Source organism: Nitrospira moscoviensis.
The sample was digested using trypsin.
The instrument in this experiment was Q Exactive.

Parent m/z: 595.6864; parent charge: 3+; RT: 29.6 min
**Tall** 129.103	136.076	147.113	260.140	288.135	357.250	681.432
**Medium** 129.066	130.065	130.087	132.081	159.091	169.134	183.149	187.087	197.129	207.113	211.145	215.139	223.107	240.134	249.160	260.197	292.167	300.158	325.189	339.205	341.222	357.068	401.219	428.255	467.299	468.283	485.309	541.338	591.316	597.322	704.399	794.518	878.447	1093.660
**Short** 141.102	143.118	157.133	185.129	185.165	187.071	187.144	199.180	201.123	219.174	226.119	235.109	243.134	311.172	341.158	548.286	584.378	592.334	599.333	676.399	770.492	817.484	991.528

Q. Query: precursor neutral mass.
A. Take the m/z, subtract 1.00728, multiply what remains by 3, and you get 1784.037 Da.

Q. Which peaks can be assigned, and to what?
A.
147.113	y1
260.197	y2
357.250	y3
485.309	y4
584.378	y5
681.432	y6
341.222	y6^2
794.518	y7
1093.660	y10
288.135	b2
401.219	b3
878.447	b7
991.528	b8
129.103	y1-H2O
130.087	y1-NH3
467.299	y4-H2O
468.283	y4-NH3
592.334	b10-H2O^2
260.140	a2
169.134	PV-CO internal
183.149	LP-CO internal
187.071	GE internal
197.129	PV internal
211.145	LP internal
215.139	EL-CO internal
226.119	QP internal
243.134	EL internal
292.167	YK internal
300.158	GEL internal
325.189	PVQ internal
339.205	QPL internal
428.255	KGEL internal
136.076	immonium Y
159.091	immonium W

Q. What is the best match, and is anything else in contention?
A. TWIYKGELLPVQPLK 99%